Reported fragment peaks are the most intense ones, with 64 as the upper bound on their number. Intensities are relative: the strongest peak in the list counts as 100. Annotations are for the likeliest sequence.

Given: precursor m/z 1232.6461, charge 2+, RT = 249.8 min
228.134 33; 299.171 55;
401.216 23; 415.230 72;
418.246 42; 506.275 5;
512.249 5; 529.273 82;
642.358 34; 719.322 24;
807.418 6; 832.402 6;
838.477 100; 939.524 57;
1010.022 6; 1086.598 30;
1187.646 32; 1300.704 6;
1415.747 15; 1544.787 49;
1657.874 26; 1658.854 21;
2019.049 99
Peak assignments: y(4) (415.230) | y(5) (529.273) | y(6) (642.358) | y(8) (838.477) | y(9) (939.524) | y(10) (1086.598) | y(11) (1187.646) | y(12) (1300.704) | y(13) (1415.747) | y(14) (1544.787) | y(15) (1657.874) | y(18) (2019.049) | y(18)^2 (1010.022) | b(3) (228.134) | b(4) (299.171) | b(8) (807.418) | y(5)-NH3 (512.249) | internal PTYLED (719.322)
Best hit: AGVAFPTYLEDLTFTPVINPNGK [99%]
Modified residues: none
Precursor error: +3.7 ppm
Bond coverage: 14 of 22
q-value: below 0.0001
From protein: Motility protein fimV (fimV, Q88LE1)
Residues: 70-92
Species: Pseudomonas putida
Observed mass: 2463.278 Da

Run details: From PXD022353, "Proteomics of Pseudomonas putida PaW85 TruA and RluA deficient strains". The origin of the sample is Pseudomonas putida KT2440. Peptides were generated by digestion with trypsin. Acquisition was done on LTQ Orbitrap XL.